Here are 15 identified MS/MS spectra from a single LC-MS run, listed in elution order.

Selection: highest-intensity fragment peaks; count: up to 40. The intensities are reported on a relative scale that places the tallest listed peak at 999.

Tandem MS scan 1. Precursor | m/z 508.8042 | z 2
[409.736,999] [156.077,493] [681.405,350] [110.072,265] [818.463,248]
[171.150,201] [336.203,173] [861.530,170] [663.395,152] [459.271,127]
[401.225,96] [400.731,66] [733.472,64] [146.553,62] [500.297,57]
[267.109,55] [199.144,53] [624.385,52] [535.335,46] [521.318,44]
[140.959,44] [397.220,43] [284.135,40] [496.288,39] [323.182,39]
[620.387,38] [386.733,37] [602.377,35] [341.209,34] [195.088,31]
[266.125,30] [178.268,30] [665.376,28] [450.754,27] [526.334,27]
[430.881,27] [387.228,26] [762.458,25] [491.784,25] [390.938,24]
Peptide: VVHGKVLQH
Estimated confidence: near certain
Also possible: none
Peak labels: 156.077 [y1], 284.135 [y2], 397.220 [y3], 496.288 [y4], 624.385 [y5], 681.405 [y6], 341.209 [y6 2+], 818.463 [y7], 409.736 [y7 2+], 459.271 [y8 2+], 199.144 [b2], 336.203 [b3], 521.318 [b5], 620.387 [b6], 733.472 [b7], 861.530 [b8], 266.125 [y2-H2O], 267.109 [y2-NH3], 401.225 [y7-NH3 2+], 450.754 [y8-NH3 2+], 602.377 [b6-H2O], 171.150 [a2], 195.088 [internal HG], 323.182 [internal HGK], 110.072 [imm(H)]

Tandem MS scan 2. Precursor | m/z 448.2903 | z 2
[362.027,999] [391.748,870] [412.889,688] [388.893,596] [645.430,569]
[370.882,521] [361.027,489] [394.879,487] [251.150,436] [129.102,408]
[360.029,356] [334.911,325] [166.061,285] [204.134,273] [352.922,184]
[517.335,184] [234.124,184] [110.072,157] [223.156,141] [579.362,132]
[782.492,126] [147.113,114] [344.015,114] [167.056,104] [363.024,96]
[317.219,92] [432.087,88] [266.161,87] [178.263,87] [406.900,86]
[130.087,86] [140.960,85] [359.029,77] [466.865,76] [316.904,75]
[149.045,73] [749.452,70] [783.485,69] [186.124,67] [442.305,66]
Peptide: IHKSLIGK
Estimated confidence: near certain
Also possible: none
Peak labels: 147.113 [y1], 204.134 [y2], 317.219 [y3], 517.335 [y5], 645.430 [y6], 782.492 [y7], 391.748 [y7 2+], 251.150 [b2], 579.362 [b5], 129.102 [y1-H2O], 130.087 [y1-NH3], 186.124 [y2-H2O], 223.156 [a2], 442.305 [internal KSLI], 110.072 [imm(H)]

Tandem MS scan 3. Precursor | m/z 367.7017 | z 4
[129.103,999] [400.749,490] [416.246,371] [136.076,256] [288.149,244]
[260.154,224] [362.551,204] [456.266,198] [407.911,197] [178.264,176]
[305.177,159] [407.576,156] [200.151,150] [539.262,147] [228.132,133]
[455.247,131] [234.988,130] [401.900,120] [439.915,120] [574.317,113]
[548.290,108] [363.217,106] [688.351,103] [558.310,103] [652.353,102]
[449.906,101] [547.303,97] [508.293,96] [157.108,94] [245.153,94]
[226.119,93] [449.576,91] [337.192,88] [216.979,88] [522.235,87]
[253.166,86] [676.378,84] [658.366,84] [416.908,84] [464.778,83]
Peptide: RMKTGNKIRYNS
Estimated confidence: near certain
Also possible: none
Peak labels: 539.262 [y4], 652.353 [y5], 288.149 [b2], 416.246 [b3], 574.317 [b5], 688.351 [b6], 362.551 [b9 3+], 416.908 [b10 3+], 522.235 [y4-NH3], 456.266 [b8-H2O 2+], 260.154 [a2], 547.303 [internal IRYN], 136.076 [imm(Y)]

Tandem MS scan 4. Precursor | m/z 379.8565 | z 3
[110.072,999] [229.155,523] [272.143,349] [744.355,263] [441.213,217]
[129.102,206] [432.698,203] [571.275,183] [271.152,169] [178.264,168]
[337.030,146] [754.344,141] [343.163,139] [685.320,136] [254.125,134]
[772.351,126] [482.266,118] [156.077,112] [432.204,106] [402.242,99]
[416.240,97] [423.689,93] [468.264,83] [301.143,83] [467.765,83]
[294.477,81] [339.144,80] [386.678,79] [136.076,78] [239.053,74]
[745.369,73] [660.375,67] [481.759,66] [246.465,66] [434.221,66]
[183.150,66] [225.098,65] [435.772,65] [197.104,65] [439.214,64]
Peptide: NRYHNSHPL
Estimated confidence: near certain
Also possible: none
Peak labels: 229.155 [y2], 271.152 [b2], 434.221 [b3], 571.275 [b4], 685.320 [b5], 343.163 [b5 2+], 772.351 [b6], 386.678 [b6 2+], 254.125 [b2-NH3], 754.344 [b6-H2O], 744.355 [a6], 197.104 [internal SH-CO], 225.098 [internal SH], 339.144 [internal HNS], 110.072 [imm(H)], 136.076 [imm(Y)]

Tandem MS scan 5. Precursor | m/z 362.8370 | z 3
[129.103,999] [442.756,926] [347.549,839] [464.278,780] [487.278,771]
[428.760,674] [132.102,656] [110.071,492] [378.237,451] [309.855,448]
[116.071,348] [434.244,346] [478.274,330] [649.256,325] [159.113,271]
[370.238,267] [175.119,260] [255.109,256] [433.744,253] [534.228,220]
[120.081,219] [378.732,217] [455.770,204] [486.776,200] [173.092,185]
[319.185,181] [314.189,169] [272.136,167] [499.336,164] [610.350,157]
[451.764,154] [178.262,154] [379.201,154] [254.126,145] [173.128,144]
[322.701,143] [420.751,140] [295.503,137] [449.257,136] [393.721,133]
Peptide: DRFDDHKGP
Estimated confidence: near certain
Also possible: none
Peak labels: 116.071 [y1], 173.092 [y2], 272.136 [b2], 534.228 [b4], 649.256 [b5], 254.126 [b2-H2O], 255.109 [b2-NH3], 110.071 [imm(H)], 120.081 [imm(F)]

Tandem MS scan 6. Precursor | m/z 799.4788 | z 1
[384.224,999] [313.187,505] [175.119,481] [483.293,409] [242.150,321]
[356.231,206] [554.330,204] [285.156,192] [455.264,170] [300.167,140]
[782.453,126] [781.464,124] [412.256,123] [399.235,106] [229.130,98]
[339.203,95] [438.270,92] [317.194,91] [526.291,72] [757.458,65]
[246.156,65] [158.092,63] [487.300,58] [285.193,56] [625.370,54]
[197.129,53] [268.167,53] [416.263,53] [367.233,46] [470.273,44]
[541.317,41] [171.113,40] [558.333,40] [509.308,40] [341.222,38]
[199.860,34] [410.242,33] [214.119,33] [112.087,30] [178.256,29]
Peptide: AAVAAVAAR
Estimated confidence: near certain
Also possible: none
Peak labels: 175.119 [y1], 246.156 [y2], 317.194 [y3], 416.263 [y4], 487.300 [y5], 558.333 [y6], 242.150 [b3], 313.187 [b4], 384.224 [b5], 483.293 [b6], 554.330 [b7], 625.370 [b8], 399.235 [y4-NH3], 470.273 [y5-NH3], 285.193 [a4], 356.231 [a5], 781.464 [p-H2O], 782.453 [p-NH3], 171.113 [internal AV], 341.222 [internal VAAV], 112.087 [imm(R-NH3)]

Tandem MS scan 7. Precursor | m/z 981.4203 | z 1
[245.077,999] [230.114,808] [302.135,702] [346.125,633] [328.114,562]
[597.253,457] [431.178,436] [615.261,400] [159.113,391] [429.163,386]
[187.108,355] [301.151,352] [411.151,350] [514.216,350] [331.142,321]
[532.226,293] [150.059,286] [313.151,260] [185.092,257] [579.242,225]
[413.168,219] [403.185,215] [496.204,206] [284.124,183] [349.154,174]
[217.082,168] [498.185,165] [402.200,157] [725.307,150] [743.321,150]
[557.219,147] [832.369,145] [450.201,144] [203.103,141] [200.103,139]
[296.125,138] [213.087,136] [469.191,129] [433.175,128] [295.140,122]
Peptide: SVDETTQAM
Estimated confidence: near certain
Also possible: none
Peak labels: 150.059 [y1], 349.154 [y3], 450.201 [y4], 187.108 [b2], 302.135 [b3], 431.178 [b4], 532.226 [b5], 832.369 [b8], 331.142 [y3-H2O], 433.175 [y4-NH3], 413.168 [b4-H2O], 514.216 [b5-H2O], 615.261 [b6-H2O], 743.321 [b7-H2O], 159.113 [a2], 403.185 [a4], 301.151 [internal TQA], 328.114 [internal DET-H2O], 346.125 [internal DET], 402.200 [internal TTQA]

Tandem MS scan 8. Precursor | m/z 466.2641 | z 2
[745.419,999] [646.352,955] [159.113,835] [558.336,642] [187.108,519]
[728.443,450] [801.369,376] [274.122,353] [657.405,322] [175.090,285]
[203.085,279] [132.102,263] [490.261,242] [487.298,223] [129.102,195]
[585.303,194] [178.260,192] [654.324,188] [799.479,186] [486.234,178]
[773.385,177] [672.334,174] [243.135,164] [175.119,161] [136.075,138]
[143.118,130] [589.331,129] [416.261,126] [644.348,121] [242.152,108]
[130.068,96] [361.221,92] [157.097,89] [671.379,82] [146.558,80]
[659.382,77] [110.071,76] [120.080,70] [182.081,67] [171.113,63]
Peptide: SVVGVEVSR
Estimated confidence: near certain
Also possible: none
Peak labels: 175.119 [y1], 361.221 [y3], 490.261 [y4], 589.331 [y5], 646.352 [y6], 745.419 [y7], 187.108 [b2], 159.113 [a2]

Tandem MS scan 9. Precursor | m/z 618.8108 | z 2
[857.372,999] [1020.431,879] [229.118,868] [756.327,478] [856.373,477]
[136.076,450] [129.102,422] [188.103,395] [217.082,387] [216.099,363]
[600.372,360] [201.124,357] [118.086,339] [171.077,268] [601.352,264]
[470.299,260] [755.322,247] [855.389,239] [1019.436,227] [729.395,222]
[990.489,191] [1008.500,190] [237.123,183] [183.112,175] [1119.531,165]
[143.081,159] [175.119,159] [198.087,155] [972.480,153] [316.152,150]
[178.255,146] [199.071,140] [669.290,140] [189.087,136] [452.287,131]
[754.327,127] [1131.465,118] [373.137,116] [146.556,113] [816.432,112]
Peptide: VEKIMQSSSEV
Estimated confidence: near certain
Also possible: none
Peak labels: 118.086 [y1], 1008.500 [y9], 229.118 [b2], 470.299 [b4], 729.395 [b6], 816.432 [b7], 990.489 [b9], 1119.531 [b10], 316.152 [y3-H2O], 452.287 [b4-H2O], 972.480 [b9-H2O], 201.124 [a2]

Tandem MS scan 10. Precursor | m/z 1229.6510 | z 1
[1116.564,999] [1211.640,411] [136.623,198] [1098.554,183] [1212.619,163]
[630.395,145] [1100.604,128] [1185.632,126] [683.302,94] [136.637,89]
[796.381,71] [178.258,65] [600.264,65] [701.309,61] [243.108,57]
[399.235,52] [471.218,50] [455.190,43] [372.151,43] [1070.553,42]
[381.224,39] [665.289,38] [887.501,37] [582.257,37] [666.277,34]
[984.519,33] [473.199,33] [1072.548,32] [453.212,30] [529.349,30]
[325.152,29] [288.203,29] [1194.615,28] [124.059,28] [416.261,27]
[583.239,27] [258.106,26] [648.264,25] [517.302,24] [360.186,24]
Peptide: EVNQETIQRL
Estimated confidence: near certain
Also possible: none
Peak labels: 288.203 [y2], 416.261 [y3], 529.349 [y4], 630.395 [y5], 887.501 [y7], 1100.604 [y9], 471.218 [b4], 600.264 [b5], 701.309 [b6], 1098.554 [b9], 984.519 [y8-NH3], 582.257 [b5-H2O], 583.239 [b5-NH3], 683.302 [b6-H2O], 796.381 [b7-H2O], 1070.553 [a9], 1211.640 [p-H2O], 1212.619 [p-NH3], 243.108 [internal NQ], 258.106 [internal QE], 372.151 [internal NQE], 473.199 [internal NQET]

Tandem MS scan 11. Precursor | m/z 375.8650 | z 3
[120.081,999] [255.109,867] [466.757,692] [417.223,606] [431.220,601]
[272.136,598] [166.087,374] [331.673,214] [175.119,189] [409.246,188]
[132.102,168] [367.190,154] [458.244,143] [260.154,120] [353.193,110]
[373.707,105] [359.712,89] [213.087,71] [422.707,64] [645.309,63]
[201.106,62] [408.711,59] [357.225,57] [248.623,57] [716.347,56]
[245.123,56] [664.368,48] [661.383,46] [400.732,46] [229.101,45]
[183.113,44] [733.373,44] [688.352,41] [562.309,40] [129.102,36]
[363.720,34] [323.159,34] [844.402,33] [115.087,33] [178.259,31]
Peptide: DRSFRAQVF
Estimated confidence: near certain
Also possible: none
Peak labels: 166.087 [y1], 272.136 [b2], 331.673 [b5 2+], 733.373 [b6], 367.190 [b6 2+], 431.220 [b7 2+], 255.109 [b2-NH3], 645.309 [b5-NH3], 323.159 [b5-NH3 2+], 716.347 [b6-NH3], 844.402 [b7-NH3], 422.707 [b7-NH3 2+], 120.081 [imm(F)]

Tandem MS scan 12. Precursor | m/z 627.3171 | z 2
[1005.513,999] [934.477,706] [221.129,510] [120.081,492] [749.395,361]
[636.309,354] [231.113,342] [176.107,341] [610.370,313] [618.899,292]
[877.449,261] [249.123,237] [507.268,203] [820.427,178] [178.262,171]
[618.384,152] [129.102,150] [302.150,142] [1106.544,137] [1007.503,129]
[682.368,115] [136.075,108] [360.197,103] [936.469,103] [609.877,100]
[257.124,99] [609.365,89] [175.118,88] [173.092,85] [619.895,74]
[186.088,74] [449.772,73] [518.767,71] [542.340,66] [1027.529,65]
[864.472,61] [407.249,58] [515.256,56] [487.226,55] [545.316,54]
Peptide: FTAGGAIEFGQR
Estimated confidence: near certain
Also possible: none
Peak labels: 175.118 [y1], 360.197 [y3], 507.268 [y4], 636.309 [y5], 749.395 [y6], 820.427 [y7], 877.449 [y8], 934.477 [y9], 1005.513 [y10], 1106.544 [y11], 249.123 [b2], 231.113 [b2-H2O], 302.150 [b3-H2O], 487.226 [b6-H2O], 221.129 [a2], 173.092 [internal TA], 186.088 [internal GQ], 257.124 [internal AGGA], 120.081 [imm(F)]

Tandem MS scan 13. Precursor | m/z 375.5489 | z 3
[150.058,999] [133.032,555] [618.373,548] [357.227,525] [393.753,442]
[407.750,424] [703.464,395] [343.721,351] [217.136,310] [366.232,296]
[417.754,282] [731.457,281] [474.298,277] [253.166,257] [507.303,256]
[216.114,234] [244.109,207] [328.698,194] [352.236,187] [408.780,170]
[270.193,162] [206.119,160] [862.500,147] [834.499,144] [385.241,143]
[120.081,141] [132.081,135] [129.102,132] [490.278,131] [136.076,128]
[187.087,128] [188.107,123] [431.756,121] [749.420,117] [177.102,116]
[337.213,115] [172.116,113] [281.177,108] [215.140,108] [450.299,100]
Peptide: LRYGKIMIM
Estimated confidence: near certain
Also possible: none
Peak labels: 150.058 [y1], 270.193 [b2], 490.278 [b4], 618.373 [b5], 731.457 [b6], 366.232 [b6 2+], 862.500 [b7], 431.756 [b7 2+], 253.166 [b2-NH3], 357.227 [b6-H2O 2+], 703.464 [a6], 834.499 [a7], 136.076 [imm(Y)]

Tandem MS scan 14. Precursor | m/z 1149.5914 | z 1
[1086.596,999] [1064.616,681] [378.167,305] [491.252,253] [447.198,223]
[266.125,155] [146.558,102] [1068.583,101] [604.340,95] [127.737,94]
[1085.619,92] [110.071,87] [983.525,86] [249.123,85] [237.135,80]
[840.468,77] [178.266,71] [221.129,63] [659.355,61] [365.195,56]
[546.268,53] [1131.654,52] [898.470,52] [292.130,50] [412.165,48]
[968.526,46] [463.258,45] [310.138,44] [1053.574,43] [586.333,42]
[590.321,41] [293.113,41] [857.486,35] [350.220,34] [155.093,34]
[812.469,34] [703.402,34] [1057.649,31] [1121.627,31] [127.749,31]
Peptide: TFEIIVHQY
Estimated confidence: near certain
Also possible: none
Peak labels: 310.138 [y2], 447.198 [y3], 546.268 [y4], 659.355 [y5], 249.123 [b2], 378.167 [b3], 491.252 [b4], 604.340 [b5], 703.402 [b6], 840.468 [b7], 968.526 [b8], 292.130 [y2-H2O], 586.333 [b5-H2O], 221.129 [a2], 463.258 [a4], 812.469 [a7], 350.220 [internal IVH], 365.195 [internal VHQ], 110.071 [imm(H)]

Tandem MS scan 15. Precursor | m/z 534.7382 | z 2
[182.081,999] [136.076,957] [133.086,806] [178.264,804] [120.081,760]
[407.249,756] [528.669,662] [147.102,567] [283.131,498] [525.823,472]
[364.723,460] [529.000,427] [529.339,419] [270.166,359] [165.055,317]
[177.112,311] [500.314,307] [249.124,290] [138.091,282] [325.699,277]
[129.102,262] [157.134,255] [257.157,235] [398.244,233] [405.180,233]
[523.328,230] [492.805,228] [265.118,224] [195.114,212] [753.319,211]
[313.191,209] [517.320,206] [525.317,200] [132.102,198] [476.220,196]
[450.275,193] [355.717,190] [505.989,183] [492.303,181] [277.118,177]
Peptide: FEQAFYTY
Estimated confidence: near certain
Also possible: none
Peak labels: 182.081 [y1], 283.131 [y2], 277.118 [b2], 405.180 [b3], 476.220 [b4], 265.118 [y2-H2O], 249.124 [a2], 120.081 [imm(F)], 136.076 [imm(Y)]

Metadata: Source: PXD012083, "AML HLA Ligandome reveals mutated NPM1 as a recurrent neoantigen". Sample source (organism): Homo sapiens. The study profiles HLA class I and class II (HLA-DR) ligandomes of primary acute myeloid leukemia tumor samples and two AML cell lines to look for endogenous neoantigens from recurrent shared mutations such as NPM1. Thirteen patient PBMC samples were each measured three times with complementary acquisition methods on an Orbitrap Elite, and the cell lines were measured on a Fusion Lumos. Cell lysis, HLA class I capture with W6/32 or HLA-DR capture with L243 on Protein A Sepharose, acetic acid elution, MWCO filtration, C18 StageTip desalting; nanoLC-MS/MS on in-house C18 columns, Orbitrap Elite (patients) or Fusion Lumos (cell lines). Recorded for this sample: clinical group: acute myeloid leukemia; extract: HLA-bound peptides (immunoprecipitation). No protease digestion was performed before the peptides were measured. Dissociation method: HCD.